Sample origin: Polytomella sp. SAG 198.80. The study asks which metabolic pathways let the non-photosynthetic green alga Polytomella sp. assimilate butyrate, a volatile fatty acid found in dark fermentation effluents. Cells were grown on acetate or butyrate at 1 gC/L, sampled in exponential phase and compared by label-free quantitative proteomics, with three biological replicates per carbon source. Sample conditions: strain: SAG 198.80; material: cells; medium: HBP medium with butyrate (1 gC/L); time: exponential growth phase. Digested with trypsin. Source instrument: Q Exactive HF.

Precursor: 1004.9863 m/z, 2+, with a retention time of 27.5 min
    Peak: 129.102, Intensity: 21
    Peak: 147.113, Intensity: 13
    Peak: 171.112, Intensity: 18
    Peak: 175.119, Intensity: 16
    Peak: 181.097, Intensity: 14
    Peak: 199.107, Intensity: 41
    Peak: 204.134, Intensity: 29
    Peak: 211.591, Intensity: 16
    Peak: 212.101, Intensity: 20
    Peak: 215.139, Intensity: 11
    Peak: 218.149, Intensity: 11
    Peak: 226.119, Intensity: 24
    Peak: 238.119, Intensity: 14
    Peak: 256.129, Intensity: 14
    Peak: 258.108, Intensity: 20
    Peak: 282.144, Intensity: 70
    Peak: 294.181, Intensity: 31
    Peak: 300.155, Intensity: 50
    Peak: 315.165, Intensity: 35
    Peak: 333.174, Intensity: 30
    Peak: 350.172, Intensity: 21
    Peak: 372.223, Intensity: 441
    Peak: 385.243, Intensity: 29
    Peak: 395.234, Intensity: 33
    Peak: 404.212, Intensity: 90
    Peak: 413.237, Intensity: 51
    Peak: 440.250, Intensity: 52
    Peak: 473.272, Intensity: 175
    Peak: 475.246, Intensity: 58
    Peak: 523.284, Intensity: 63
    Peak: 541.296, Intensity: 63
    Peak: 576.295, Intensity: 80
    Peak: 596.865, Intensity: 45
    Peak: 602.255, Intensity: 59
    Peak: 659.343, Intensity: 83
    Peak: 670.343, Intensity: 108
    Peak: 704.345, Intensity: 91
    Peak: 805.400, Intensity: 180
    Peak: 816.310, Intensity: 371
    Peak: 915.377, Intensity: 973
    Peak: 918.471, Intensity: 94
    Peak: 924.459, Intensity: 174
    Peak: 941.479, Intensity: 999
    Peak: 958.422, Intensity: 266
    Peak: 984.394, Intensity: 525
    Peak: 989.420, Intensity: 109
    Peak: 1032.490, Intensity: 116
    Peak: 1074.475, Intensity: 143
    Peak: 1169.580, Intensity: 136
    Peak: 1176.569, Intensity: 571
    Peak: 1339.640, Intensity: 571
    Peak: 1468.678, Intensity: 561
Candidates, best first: {"TPTLQEYGSNLTQTAAEGK": "strong, 90%"}
Modifications: none
Chemical formula: C85H137N23O33
Calculated monoisotopic mass: 2007.9749 Da
Precursor error: -8.4 ppm
Matched intensity: 41%
Cleavages seen: 15 of 18
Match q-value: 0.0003
Source protein: Clp R domain-containing protein (PPAR00522_LOCUS14104, A0A7S0V3A7)
Position in protein: 196-214
Residues whose order the peaks leave open: T1-P2, G8-N10
Ion assignments: y1-H2O 129.102; y1 147.113; a2 171.112; b2-H2O 181.097; b2 199.107; y2 204.134; internal AEG 258.108; b3-H2O 282.144; b3 300.155; y3-H2O 315.165; y3 333.174; a4 385.243; b4-H2O 395.234; y4 404.212; b4 413.237; internal PTLQ 440.250; y5 475.246; b5-H2O 523.284; b5 541.296; y6 576.295; b6 670.343; y7 704.345; y8 805.400; y9 918.471; b10-NH3 1074.475; y12 1176.569; y13 1339.640; y14 1468.678